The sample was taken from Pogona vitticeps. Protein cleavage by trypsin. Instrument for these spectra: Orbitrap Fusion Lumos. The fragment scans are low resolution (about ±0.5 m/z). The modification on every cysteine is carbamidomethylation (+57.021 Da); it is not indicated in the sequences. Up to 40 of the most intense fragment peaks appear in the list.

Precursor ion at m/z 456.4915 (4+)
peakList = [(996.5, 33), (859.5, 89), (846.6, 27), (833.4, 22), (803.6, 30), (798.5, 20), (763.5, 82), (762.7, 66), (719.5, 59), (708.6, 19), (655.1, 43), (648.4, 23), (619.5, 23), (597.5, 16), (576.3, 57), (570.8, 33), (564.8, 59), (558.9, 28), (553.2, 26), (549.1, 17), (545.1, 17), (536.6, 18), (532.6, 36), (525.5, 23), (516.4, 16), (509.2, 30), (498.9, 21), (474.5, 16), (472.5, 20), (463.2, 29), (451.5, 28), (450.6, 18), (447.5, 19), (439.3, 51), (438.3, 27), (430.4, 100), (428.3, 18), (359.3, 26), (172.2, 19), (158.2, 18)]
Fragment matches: 158.2 = y1-NH3, 430.4 = y6 2+, 463.2 = y3, 498.9 = y7 2+, 509.2 = y12 3+, 532.6 = y13 3+, 570.8 = y14 3+, 576.3 = y4, 619.5 = y9 2+, 655.1 = y10 2+, 719.5 = y11 2+, 762.7 = y12 2+, 798.5 = y13 2+, 846.6 = y14-H2O 2+, 859.5 = y6, 996.5 = y7
Ranking:
* INASEALKHPWICQR | 0.99
Mods: only the fixed ones; Molecular formula: C80H127N25O22S; Calculated monoisotopic mass: 1821.9308 Da; Precursor error: +3.3 ppm; Share of listed intensity explained: 52%; Bond coverage: 10 of 14; Organism: Pogona vitticeps; Stretches of unproven order: L7-K8, P10-W11, C13-R15